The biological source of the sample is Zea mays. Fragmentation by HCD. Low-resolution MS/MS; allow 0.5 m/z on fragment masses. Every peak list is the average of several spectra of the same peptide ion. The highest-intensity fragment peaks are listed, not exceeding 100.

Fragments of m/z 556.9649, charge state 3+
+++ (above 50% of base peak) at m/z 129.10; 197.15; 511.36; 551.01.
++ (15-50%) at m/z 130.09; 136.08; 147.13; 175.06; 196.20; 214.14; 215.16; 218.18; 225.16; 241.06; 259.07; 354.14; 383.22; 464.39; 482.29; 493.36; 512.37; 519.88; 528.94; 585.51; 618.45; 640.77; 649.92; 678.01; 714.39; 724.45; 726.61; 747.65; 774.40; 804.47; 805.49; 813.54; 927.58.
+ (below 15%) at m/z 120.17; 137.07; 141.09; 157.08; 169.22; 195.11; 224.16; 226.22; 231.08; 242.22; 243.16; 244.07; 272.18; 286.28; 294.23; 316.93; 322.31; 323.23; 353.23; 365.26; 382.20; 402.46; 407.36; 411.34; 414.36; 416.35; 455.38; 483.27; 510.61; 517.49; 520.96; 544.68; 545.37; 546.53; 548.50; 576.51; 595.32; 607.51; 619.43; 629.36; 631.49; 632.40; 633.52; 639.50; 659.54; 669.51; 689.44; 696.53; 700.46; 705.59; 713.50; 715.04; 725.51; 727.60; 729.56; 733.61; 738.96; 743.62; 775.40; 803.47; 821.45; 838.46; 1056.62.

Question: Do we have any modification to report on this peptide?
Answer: No, none to report.

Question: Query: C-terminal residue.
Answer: Lysine [K].

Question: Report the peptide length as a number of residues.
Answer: Peptide length = 15 residues.

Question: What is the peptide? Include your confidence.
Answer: QLEELENSSKPPVAK (99%)

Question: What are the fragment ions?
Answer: [(129.10, "y1-H2O"), (147.13, "y1"), (218.18, "y2"), (224.16, "b2-H2O"), (225.16, "b2-NH3"), (353.23, "b3-H2O or y10+++"), (407.36, "y8++"), (414.36, "y4"), (464.39, "y9++"), (482.29, "b4-H2O"), (493.36, "y5-H2O"), (511.36, "y5"), (512.37, "y5 iso1"), (528.94, "y10++"), (551.01, "p-H2O+++"), (585.51, "y11++"), (595.32, "b5-H2O"), (639.50, "y6"), (649.92, "y12++"), (714.39, "y13++ or a6"), (726.61, "b13++ or y7"), (813.54, "y8"), (838.46, "b7-H2O"), (927.58, "y9"), (1056.62, "y10")]

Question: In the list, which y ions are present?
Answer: y1, y2, y4, y5, y6, y8, y9, y10, y11 and y12.

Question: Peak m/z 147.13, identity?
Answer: m/z 147.13 is identified as y1, representing the last residue (K), charge 1+.